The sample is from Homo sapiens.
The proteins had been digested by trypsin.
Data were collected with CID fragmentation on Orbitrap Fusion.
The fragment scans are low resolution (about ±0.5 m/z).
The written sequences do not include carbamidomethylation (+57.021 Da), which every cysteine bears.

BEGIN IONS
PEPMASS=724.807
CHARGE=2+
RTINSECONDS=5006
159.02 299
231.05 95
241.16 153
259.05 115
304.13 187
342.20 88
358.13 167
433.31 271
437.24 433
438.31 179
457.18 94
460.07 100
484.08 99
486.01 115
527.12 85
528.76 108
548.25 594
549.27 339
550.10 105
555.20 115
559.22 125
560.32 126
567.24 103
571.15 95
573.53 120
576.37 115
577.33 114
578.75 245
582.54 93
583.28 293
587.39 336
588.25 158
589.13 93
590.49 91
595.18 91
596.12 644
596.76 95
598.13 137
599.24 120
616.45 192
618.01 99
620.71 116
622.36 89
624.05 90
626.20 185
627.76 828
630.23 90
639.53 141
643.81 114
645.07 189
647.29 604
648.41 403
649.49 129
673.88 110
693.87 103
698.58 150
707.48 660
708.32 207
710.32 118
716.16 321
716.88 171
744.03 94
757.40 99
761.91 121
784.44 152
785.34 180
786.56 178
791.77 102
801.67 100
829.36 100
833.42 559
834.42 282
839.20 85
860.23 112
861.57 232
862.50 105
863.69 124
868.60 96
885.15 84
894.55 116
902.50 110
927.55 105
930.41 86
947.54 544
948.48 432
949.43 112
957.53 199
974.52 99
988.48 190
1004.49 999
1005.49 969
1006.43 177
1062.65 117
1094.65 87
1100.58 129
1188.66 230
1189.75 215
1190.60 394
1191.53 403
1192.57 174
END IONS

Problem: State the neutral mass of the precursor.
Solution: First m/z − 1.00728, then × 2: 1447.599 Da.

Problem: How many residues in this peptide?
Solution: 11 residues.

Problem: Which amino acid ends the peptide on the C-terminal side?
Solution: Arginine, written R.

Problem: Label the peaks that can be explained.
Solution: 159.02 Imm-W | 231.05 a2 | 241.16 b2-H2O | 259.05 b2 | 304.13 y2 | 433.31 y3 | 548.25 y4 | 596.12 y9++ | 647.29 y5 | 716.16 precursor-H2O++ | 785.34 b6-NH3 | 833.42 y6 | 834.42 y6 M+1 | 930.41 y7-NH3 | 947.54 y7 | 1004.49 y8 | 1190.60 y9

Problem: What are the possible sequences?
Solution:
- EEWGNWVDEER, very high

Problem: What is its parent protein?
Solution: Protein LYRIC (MTDH, Q86UE4), residues 399 to 409.

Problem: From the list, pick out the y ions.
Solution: y2, y3, y4, y5, y6, y7, y8 and y9.